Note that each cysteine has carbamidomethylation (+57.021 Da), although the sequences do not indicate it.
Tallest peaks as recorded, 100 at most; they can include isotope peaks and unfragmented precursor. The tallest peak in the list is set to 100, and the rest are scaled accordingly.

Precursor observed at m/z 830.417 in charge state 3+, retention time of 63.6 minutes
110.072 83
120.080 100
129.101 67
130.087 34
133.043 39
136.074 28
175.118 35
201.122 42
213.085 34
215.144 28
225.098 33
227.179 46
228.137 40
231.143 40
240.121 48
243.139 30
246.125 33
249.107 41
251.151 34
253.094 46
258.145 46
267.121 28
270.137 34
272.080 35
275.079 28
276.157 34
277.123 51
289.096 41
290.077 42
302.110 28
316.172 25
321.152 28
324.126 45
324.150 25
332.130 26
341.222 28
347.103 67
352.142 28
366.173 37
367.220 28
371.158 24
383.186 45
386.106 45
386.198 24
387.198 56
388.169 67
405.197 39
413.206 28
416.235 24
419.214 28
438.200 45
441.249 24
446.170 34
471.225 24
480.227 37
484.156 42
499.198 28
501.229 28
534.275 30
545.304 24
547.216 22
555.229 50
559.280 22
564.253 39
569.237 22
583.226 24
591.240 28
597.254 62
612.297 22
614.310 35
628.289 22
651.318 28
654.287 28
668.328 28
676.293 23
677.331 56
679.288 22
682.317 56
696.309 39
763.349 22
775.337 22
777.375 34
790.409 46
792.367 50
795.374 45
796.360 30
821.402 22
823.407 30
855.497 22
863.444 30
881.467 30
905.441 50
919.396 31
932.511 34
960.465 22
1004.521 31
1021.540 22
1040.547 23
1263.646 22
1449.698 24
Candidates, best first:
* KFECNLLVVCADHIILCQEK - 99%
Modifications: only the fixed ones
Matched intensity: 31%
Protein: Intraflagellar transport protein 122 homolog (Ift122, Q6NWV3)
Residues: 374-393
Order not shown by the fragments: K1-N5, V9-C10, A11-D12, H13-I14, C17-Q18, E19-K20
Assignments: 276.157 y2, 564.253 y4, 677.331 y5, 790.409 y6, 1040.547 y8, 679.288 b5, 792.367 b6, 905.441 b7, 1004.521 b8, 1263.646 b10, 1449.698 b12, 129.101 y1-H2O, 130.087 y1-NH3, 258.145 y2-H2O, 386.198 y3-H2O, 547.216 y4-NH3, 387.198 b3-H2O, 775.337 b6-NH3, 388.169 b6-NH3^2+, 341.222 int. NLL, 347.103 int. CAD, 446.170 int. VCAD, 110.072 Imm-H, 120.080 Imm-F, 133.043 Imm-C(cam)

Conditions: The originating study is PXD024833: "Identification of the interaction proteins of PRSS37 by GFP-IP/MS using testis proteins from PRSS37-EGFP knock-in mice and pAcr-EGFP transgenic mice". The sample analysed here came from Mus musculus. Conditions of this sample: material: testis; genotype: PRSS37-EGFP knock-in heterozygous; extract: anti-GFP immunoprecipitation. The proteins underwent trypsin digestion. The peptides were measured on TripleTOF 5600.